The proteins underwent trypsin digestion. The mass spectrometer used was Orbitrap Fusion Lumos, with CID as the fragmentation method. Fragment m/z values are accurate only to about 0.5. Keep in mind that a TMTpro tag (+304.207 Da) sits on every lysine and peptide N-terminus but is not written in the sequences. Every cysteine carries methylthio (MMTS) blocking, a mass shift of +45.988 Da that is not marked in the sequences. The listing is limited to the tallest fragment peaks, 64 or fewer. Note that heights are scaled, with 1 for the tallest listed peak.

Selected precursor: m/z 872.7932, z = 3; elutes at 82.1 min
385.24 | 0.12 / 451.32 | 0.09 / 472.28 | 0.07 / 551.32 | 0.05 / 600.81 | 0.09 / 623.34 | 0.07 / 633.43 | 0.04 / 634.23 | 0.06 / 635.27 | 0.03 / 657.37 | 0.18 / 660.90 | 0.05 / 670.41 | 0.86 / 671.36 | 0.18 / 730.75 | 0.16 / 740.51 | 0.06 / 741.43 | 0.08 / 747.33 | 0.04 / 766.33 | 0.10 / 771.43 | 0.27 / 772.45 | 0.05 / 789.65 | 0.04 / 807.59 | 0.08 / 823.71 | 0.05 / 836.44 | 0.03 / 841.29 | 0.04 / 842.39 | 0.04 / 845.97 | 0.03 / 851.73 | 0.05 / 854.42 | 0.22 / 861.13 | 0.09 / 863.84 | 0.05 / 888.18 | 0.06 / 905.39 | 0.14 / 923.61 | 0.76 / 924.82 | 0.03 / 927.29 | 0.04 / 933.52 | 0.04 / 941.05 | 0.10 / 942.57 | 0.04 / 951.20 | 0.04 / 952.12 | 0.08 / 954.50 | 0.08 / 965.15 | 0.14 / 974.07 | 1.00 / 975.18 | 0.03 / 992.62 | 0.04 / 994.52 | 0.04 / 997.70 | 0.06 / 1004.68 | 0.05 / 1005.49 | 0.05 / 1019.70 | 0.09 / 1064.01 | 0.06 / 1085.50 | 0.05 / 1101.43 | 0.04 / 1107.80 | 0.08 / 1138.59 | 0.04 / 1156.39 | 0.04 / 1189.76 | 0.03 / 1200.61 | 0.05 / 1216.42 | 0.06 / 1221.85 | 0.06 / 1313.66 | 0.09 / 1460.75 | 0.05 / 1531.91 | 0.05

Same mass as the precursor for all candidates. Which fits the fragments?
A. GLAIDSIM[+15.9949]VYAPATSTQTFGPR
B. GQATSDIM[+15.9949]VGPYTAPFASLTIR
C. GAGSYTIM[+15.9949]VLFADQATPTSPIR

(C)

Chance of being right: 99%
Interpreted peaks:
* 385.24 = y3
* 600.81 = b9++
* 657.37 = b10++
* 670.41 = y6
* 671.36 = y6 M+1
* 730.75 = b11++
* 740.51 = b5
* 766.33 = b12++
* 771.43 = y7
* 772.45 = y7 M+1
* 841.29 = b6
* 842.39 = y8
* 923.61 = b15++
* 954.50 = b7
* 965.15 = b16-H2O++
* 974.07 = b16++
* 1085.50 = y10
* 1101.43 = b8
* 1138.59 = y11-H2O
* 1200.61 = b9
* 1221.85 = b21++
* 1313.66 = b10
* 1460.75 = b11
* 1531.91 = b12